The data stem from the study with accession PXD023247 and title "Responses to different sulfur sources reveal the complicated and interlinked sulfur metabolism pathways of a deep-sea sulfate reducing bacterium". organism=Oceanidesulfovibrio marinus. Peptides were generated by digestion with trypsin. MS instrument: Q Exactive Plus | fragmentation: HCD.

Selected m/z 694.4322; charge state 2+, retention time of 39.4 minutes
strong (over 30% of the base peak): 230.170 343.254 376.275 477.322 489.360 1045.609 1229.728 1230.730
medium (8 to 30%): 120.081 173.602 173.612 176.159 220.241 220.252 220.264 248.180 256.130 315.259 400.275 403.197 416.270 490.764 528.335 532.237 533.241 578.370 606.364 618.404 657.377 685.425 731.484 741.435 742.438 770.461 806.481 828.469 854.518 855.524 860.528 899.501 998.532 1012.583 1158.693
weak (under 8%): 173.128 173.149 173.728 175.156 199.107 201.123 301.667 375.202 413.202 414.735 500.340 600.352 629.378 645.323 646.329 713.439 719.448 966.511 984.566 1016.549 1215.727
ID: (+229.16)-LGQELELK(+229.16) [confident, 99%]
Modified residues: a TMT 6/10/11-plex tag on the N-terminus and a TMT 6/10/11-plex tag on K8 | Calculated monoisotopic mass: 1386.8488 Da | Mass error: +0.7 ppm | Matched intensity: 48% | Bond coverage: 7 of 7 | Protein: Small ribosomal subunit protein bS1 (DQK91_03295, A0A6P1ZKT8) | Residues: 253-260 | Protein's organism: Oceanidesulfovibrio marinus | Order taken from the database: none
What each peak is: cleaved tag = 230.170, a(1) = 315.259, b(1) = 343.254, y(1) = 376.275, b(2) = 400.275, y(2) = 489.360, a(3) = 500.340, b(3) = 528.335, y(3) = 618.404, a(4) = 629.378, b(4) = 657.377, parent-H2O++ = 685.425, y(4) = 731.484, b(5) = 770.461, y(5) = 860.528, b(6) = 899.501, b(7) = 1012.583, y(7) = 1045.609